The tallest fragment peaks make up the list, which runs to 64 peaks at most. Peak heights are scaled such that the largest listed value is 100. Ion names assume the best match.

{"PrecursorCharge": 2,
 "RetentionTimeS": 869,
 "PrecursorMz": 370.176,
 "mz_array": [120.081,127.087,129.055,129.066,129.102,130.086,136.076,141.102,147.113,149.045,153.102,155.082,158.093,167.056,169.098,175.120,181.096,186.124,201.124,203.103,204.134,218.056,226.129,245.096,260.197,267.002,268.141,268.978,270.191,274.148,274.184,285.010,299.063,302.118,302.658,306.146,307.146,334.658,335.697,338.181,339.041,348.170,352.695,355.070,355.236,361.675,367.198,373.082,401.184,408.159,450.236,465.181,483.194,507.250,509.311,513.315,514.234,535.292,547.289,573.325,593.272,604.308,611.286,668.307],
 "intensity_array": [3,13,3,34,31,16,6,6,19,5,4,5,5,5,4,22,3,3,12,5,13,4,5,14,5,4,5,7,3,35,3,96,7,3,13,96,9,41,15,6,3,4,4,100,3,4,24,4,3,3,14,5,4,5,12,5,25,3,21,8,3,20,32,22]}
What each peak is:
ion	m/z
y1 +K	147.11
y2 +G	204.13
y3 +Y	367.20
y4 +M[+15.9949]	514.23
y5 +P	611.29
y5++	306.15
y6 +G	668.31
y6++	334.66
b2 +AG	129.07
y1-H2O	129.10
y1-NH3	130.09
y2-H2O	186.12
y4-CH4SO	450.24
y5-CH4SO	547.29
y5-CH4SO++	274.15
y6-CH4SO	604.31
y6-CH4SO++	302.66
internal GPM[+15.9949]	302.12
internal PM[+15.9949]Y	408.16
internal GPM[+15.9949]Y	465.18
imm Y	136.08
Best hit: AGPM[+15.9949]YGK (99%)
Monoisotopic mass: 738.3371 Da; Intensity explained: 52%; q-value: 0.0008; Order not shown by the fragments: none

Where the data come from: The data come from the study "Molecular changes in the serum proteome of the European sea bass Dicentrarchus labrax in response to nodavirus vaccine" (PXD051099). Organism(s): Dicentrarchus labrax. Serum proteins run briefly into SDS-PAGE, excised as a single band, trypsin digested; peptides separated by reverse-phase nanoLC (Vanquish Neo) and analysed label-free on an Orbitrap Exploris 480. Recorded for this sample: material: blood serum. The proteins had been digested by trypsin. For these measurements the instrument was Orbitrap Exploris 480.